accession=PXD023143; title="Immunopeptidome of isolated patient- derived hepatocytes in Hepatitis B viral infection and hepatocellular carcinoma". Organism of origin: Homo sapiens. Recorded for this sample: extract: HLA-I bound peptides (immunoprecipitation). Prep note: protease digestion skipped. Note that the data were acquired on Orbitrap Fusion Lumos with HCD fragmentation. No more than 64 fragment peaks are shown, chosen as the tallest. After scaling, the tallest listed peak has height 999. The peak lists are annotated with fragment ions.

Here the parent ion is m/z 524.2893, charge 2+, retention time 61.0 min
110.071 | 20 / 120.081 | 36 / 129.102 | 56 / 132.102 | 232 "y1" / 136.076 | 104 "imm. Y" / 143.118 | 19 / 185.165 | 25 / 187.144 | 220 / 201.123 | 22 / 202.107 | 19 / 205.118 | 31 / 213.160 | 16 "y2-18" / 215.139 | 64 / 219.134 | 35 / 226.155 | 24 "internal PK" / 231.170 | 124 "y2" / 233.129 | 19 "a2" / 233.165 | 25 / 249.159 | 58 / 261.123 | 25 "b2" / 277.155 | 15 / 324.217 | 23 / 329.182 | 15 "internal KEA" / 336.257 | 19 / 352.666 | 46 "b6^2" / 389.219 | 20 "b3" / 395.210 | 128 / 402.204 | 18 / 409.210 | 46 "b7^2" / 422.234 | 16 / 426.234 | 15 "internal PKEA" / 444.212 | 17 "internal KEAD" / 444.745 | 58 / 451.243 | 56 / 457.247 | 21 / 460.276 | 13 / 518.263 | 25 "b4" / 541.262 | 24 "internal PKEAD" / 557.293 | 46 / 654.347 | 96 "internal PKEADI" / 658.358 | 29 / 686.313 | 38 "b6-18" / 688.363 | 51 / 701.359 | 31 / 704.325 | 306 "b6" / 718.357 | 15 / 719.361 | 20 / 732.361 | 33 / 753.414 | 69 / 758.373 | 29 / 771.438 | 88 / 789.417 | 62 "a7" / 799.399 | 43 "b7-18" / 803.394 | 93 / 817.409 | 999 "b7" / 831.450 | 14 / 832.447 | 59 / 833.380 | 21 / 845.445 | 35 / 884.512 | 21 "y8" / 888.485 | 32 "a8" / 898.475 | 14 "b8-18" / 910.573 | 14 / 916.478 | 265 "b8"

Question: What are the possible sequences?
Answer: YPKEADIVI, 99%

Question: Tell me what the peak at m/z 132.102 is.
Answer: m/z: 132.102 | Ion: y1 | Description: the last residue (I), charge 1+

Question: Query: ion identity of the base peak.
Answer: mz=817.409; ion=b7; description=the first 7 residues (YPKEADI), charge 1+

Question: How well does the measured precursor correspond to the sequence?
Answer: The error is -0.7 ppm relative to the theoretical m/z of 524.2897.

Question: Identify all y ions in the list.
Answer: y1, y2 and y8.